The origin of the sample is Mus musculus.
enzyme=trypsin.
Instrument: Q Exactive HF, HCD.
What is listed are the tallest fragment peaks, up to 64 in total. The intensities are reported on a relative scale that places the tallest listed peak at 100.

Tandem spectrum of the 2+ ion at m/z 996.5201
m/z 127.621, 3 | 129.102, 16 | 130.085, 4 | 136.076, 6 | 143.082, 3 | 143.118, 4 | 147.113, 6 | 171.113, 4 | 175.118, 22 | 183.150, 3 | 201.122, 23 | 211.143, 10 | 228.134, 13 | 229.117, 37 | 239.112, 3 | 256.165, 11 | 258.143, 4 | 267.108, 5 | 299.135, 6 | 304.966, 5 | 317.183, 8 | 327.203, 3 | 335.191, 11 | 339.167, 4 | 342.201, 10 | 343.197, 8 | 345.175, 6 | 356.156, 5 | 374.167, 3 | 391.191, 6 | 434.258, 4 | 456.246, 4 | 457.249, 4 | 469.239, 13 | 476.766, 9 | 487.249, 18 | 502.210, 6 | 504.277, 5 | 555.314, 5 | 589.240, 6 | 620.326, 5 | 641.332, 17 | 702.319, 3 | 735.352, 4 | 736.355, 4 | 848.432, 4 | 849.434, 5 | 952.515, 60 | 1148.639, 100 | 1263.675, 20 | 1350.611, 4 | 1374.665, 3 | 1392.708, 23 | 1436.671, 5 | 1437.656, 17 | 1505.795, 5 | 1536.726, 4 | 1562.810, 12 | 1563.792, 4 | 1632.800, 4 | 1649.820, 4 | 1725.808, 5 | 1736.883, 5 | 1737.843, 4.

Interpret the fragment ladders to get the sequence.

The precursor is at m/z 996.5201, its charge is 2+, and its neutral mass is 1991.026 Da.

y series, reading in from the C-terminus, initial value water plus a proton (19.018):
y1 175.118: +156.100 = R
y3 391.191: +216.073 = a gap that may be D + T, or E + S (this step gives no order)
y4 504.277: +113.086 = L/I
y5 641.332: +137.055 = H
y? 952.515: +311.183 = a gap, not read here
y? 1148.639: +196.124 = a gap that may be P + V (this step gives no order)
y? 1263.675: +115.036 = D
y? 1392.708: +129.033 = E
y? 1505.795: +113.087 = L/I
y? 1562.810: +57.015 = G
y? 1736.883: +174.073 = possibly S + S
Spacing between the final y ion and MH+: 255.15 = a gap that may be R + V (this step gives no order)

Start at 1.007 (a proton) and follow the b series from the N-terminus:
b2 143.082: +142.075 = possibly A + A
b3 256.165: +113.083 = L/I
b4 343.197: +87.032 = S
b6 487.249: +144.052 = a gap that may be G + S (this step gives no order)

Given the precursor mass, the b ion at 343.197 and the y ion at 1562.810 break bonds that are 87.03 apart: S

So far the sequence reads {142.075}LSSGLED{196.124}{311.183}HL{216.073}R, with masses in place of the unread parts. I and L are not distinguished.

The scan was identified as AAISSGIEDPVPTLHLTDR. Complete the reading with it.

AA weighs 142.074, for the gap of 142.075.
PV weighs 196.121, for the gap of 196.124.
PTL weighs 311.185, for the gap of 311.183.
TD weighs 216.075, for the gap of 216.073.
Total: 1991.032 Da calculated, 1991.026 Da from the precursor.

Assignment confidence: very strong
Ions assigned: {"143.082": "b2", "143.118": "internal GI-28", "171.113": "internal GI", "175.118": "y1", "201.122": "internal IS", "256.165": "b3", "258.143": "internal SGI", "343.197": "b4", "345.175": "internal ISSG", "374.167": "y3-17", "391.191": "y3", "469.239": "b6-18", "487.249": "b6", "504.277": "y4", "641.332": "y5", "952.515": "y8", "1148.639": "y10", "1263.675": "y11", "1392.708": "y12", "1505.795": "y13", "1562.810": "y14", "1632.800": "y15-17", "1736.883": "y16"}
Looks chimeric with: VELNVSC[Carbamidomethyl]NNLLDADVTSK (2+), giving y1 147.113, b2 229.117, y3 335.191, b3 342.201, y4 434.258, b4 456.246, b5 555.314, y6 620.326, y7 735.352, y8 848.432, y13 1436.671